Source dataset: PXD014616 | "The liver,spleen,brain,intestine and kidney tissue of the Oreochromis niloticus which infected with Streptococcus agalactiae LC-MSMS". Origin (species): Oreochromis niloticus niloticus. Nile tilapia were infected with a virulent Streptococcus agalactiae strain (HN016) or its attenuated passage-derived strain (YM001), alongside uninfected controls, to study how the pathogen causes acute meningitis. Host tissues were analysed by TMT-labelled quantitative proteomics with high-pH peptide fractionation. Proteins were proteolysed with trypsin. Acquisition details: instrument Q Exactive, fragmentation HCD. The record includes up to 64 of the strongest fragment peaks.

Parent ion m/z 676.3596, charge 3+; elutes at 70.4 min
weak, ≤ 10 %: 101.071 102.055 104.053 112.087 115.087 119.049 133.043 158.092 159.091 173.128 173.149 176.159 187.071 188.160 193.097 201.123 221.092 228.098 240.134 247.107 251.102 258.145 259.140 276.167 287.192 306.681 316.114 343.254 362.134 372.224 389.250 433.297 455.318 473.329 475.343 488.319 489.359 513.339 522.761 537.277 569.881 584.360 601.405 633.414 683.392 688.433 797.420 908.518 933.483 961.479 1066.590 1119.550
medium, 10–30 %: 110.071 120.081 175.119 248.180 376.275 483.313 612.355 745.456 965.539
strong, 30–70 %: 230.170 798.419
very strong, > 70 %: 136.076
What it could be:
- (tmt)-GPVEADYTGYGSLVLTR - 0.99
PTMs: a TMT 6/10/11-plex tag on the N-terminus | Chemical formula: C88[13C]4H144N21[15N]O29 | Calculated mass: 2026.0574 Da | Mass error: -0.2 ppm | Neutral mass: 2026.057 Da | Peptide ends: one end was not made by the enzyme
Annotation: {"E immonium": 102.06, "R-NH3 immonium": 112.09, "Y immonium": 136.08, "y1-NH3": 158.09, "SL-CO internal": 173.13, "y1": 175.12, "AD internal": 187.07, "GY-CO internal": 193.10, "SL internal": 201.12, "GY internal": 221.09, "cleaved tag": 230.17, "GSL-H2O internal": 240.13, "GSL internal": 258.15, "y2-NH3": 259.14, "y2": 276.17, "b1": 287.19, "EAD internal": 316.11, "y3-NH3": 372.22, "y3": 389.25, "a3": 455.32, "b3": 483.31, "y4": 488.32, "a4": 584.36, "y5": 601.41, "b4": 612.36, "b5": 683.39, "y6": 688.43, "y7": 745.46, "b6": 798.42, "y8": 908.52, "a7": 933.48, "b7": 961.48, "y9": 965.54, "y10": 1066.59, "b9": 1119.55}